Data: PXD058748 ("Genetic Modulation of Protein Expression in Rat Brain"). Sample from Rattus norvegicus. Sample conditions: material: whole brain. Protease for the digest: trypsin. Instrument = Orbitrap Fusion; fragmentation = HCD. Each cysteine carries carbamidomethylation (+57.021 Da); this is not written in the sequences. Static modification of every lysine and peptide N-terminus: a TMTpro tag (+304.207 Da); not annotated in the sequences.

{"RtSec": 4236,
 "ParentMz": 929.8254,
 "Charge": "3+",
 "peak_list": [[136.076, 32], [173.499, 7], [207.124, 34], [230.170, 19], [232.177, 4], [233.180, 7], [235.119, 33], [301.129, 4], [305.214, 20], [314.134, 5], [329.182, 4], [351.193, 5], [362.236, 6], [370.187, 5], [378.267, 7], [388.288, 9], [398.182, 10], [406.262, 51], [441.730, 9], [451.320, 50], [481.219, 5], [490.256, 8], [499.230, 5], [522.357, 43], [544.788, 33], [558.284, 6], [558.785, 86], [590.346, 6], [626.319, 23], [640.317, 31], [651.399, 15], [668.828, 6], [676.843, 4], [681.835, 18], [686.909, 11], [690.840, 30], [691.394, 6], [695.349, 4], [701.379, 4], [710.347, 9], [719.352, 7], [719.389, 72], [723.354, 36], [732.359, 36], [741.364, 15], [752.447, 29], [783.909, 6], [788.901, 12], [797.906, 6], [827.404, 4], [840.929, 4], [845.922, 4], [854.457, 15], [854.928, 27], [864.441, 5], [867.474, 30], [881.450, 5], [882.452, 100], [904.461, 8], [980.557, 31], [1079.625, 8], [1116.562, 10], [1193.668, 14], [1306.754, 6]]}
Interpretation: TPSEYPHYTTINVLDTEAK, 99%
Modifications: only the fixed ones | Elemental formula: C113[13C]14H197N25[15N]4O40 | Theoretical neutral mass: 2786.4624 Da | Precursor error: -2.9 ppm | Matched intensity: 79% | Bonds covered: 16 of 18 | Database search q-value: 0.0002 | Observed mass: 2786.454 Da | Stretches of unproven order: P2-S3, P6-H7
Ion assignments: 136.076 is Y immonium, 207.124 is int(PH-CO), 235.119 is int(PH), 301.129 is int(HY), 305.214 is intact tag, 314.134 is int(PSE), 329.182 is int(TIN), 378.267 is a_1, 398.182 is int(YPH), 406.262 is b_1, 451.320 is y_1, 499.230 is int(PHYT), 522.357 is y_2, 558.785 is b_7++, 590.346 is b_3, 640.317 is b_8++, 651.399 is y_3, 681.835 is b_9-H2O++, 690.840 is b_9++, 691.394 is a_4, 701.379 is b_4-H2O, 719.389 is b_4, 732.359 is b_10-H2O++, 741.364 is b_10++, 752.447 is y_4, 788.901 is b_11-H2O++, 797.906 is b_11++, 845.922 is b_12-H2O++, 854.457 is a_5, 854.928 is b_12++, 864.441 is b_5-H2O, 867.474 is y_5, 882.452 is b_5, 904.461 is b_13++, 980.557 is y_6, 1079.625 is y_7, 1116.562 is b_7, 1193.668 is y_8, 1306.754 is y_9